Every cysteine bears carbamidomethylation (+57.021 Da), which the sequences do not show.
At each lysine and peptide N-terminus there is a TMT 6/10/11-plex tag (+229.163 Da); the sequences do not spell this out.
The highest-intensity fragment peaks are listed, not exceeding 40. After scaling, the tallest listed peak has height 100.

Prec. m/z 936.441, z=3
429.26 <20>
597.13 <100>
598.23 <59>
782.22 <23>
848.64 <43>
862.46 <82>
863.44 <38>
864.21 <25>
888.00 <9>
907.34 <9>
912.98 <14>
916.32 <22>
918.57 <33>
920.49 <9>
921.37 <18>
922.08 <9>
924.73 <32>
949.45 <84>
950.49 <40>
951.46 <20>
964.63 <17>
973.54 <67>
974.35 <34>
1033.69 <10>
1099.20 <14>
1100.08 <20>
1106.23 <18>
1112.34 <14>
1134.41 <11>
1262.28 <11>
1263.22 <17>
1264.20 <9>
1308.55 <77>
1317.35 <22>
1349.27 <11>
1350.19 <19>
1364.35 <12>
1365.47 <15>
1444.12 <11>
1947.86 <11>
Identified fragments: 862.46 -> y8, 949.45 -> y9, 1112.34 -> y10, 888.00 -> y16^2+, 1106.23 -> y20^2+, 429.26 -> b2, 597.13 -> b4, 920.49 -> b7, 1033.69 -> b8, 848.64 -> b14^2+, 973.54 -> b16^2+, 1317.35 -> b23^2+, 964.63 -> b16-18^2+, 1100.08 -> b19-18^2+, 921.37 -> b15-18^2+ or b15-17^2+, 863.44 -> y8 iso1, 950.49 -> y9 iso1
Potential peptides:
* AQPAPPELN[Deamidated]SESEDYSPSSSETVR (80%)
* other (20%)
Precursor neutral mass: 2806.301 Da

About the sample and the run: Organisms in this study: Homo sapiens and Mus musculus. Sample details: material: hippocampus; tmt channels: Ubqln2 knockout and wild type littermates mixed; method: TMT10-plex SPS-MS3, Orbitrap Fusion; fraction: 4. Proteolysis: trypsin. Precursor fragmentation: CID. Fragment m/z values are accurate only to about 0.5.